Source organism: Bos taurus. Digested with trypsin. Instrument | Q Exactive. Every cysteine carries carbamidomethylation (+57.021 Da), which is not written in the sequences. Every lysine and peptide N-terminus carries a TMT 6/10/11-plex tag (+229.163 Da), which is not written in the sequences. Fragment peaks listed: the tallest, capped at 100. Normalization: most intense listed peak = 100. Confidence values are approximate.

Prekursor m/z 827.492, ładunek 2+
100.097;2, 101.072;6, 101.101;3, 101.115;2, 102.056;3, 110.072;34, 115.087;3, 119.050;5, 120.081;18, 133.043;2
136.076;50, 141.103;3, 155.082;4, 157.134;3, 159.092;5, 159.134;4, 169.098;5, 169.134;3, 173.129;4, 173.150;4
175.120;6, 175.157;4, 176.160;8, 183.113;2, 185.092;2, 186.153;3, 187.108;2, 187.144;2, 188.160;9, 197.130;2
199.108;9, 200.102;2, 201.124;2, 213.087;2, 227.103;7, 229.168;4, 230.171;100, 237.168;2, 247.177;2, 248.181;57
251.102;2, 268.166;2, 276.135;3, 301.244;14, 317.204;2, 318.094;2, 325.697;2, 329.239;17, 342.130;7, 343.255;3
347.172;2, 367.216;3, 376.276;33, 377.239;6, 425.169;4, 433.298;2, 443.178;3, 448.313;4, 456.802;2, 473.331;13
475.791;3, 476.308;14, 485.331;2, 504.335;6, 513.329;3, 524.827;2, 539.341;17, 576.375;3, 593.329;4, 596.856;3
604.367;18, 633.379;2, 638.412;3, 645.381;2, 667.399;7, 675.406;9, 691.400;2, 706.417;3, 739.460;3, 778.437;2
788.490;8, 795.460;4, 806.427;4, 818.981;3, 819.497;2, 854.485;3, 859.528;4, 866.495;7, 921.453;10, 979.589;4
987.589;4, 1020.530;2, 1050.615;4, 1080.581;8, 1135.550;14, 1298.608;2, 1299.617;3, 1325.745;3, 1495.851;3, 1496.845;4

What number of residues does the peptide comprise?
Length: 10 residues.

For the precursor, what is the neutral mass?
1652.969 Da; that is (m/z − 1.00728) times 2.

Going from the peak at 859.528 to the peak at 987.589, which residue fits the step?
A difference of 128.061 is observed; it matches glutamine (Q), residue mass 128.059.

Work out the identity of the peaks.
Imm-Q	101.072
Imm-F	120.081
Imm-Y	136.076
tag ion	230.171
a1	301.244
b1	329.239
int. FQA	347.172
y1	376.276
a2	448.313
b2	476.308
y2	504.335
a3	576.375
b3	604.367
y3	667.399
b4	675.406
y4-NH3	778.437
b5	788.490
y4	795.460
precursor-NH3^2	818.981
b6	859.528
y5	866.495
y6	979.589
b7	987.589
y7	1050.615
y9	1325.745

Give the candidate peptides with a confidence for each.
VFQALAQYQK, near certain